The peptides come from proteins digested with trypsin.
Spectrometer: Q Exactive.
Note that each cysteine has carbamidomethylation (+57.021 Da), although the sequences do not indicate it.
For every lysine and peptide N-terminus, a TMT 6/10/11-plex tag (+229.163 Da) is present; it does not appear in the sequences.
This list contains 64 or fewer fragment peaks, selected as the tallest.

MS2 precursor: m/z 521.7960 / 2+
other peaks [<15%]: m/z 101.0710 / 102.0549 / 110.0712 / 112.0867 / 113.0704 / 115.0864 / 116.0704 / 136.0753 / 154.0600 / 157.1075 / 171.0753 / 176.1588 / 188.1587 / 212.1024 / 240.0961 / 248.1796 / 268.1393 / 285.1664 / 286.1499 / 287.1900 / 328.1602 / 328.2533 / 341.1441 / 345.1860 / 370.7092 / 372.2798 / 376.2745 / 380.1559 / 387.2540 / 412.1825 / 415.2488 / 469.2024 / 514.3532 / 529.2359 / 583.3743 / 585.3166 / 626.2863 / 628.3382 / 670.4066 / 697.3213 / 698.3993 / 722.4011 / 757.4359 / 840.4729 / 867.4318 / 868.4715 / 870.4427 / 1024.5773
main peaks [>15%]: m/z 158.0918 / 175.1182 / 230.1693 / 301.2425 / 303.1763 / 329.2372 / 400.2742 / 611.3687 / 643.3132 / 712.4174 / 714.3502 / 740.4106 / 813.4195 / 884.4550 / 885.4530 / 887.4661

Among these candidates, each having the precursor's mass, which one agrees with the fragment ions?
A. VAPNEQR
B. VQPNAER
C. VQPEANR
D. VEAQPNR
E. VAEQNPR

Best fit: A
The b and y ion matches total 9 for A, 4 for B, 4 for C, 5 for D and 6 for E.

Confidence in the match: near certain
Assigned peaks: y2 303.1763; b2 400.2742; cleaved tag 230.1693; y1 175.1182; b5 740.4106; b1 329.2372; y6 714.3502; b4 611.3687; a1 301.2425; y5 643.3132; a5 712.4174; y1-17 158.0918; y2-17 286.1499; imm(R-17) 112.0867; imm(E) 102.0549; y5-17 626.2863; imm(Q) 101.0710; b6 868.4715; internal PNE 341.1441; internal PN 212.1024; a2 372.2798; a4 583.3743; y6-17 697.3213; y2-18 285.1664; a6 840.4729; internal PNEQ 469.2024; y4-17 529.2359; y1-18 157.1075; internal APNE 412.1825; b5-18 722.4011